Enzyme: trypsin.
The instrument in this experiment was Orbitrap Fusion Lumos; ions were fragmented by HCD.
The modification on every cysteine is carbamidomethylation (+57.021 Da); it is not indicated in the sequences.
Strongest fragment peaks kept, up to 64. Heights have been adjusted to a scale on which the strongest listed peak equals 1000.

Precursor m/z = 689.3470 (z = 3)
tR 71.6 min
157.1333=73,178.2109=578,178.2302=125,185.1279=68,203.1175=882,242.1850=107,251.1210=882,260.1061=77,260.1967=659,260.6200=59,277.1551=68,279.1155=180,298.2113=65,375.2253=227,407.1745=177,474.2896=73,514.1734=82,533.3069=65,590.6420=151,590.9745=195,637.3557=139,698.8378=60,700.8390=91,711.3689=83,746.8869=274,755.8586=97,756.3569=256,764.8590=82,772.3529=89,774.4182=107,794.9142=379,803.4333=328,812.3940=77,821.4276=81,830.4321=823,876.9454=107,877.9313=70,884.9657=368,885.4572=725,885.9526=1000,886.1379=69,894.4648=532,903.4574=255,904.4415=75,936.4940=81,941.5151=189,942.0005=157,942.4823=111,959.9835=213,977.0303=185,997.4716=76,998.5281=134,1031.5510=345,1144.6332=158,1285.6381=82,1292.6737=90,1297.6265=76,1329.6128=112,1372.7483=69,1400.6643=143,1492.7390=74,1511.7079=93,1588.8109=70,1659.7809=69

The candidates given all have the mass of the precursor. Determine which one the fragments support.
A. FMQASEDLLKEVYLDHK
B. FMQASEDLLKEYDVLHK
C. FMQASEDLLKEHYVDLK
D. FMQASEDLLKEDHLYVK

Answer: C, FMQASEDLLKEHYVDLK.

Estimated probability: 99%
Labelled peaks:
mz,ion
260.1967,y2
375.2253,y3
474.2896,y4
637.3557,y5
774.4182,y6
903.4574,y7
1031.5510,y8
1144.6332,y9
1372.7483,y11
1588.8109,y13
794.9142,y13^2
830.4321,y14^2
894.4648,y15^2
959.9835,y16^2
279.1155,b2
407.1745,b3
242.1850,y2-H2O
821.4276,y14-H2O^2
885.9526,y15-NH3^2
251.1210,a2
260.1061,MQ internal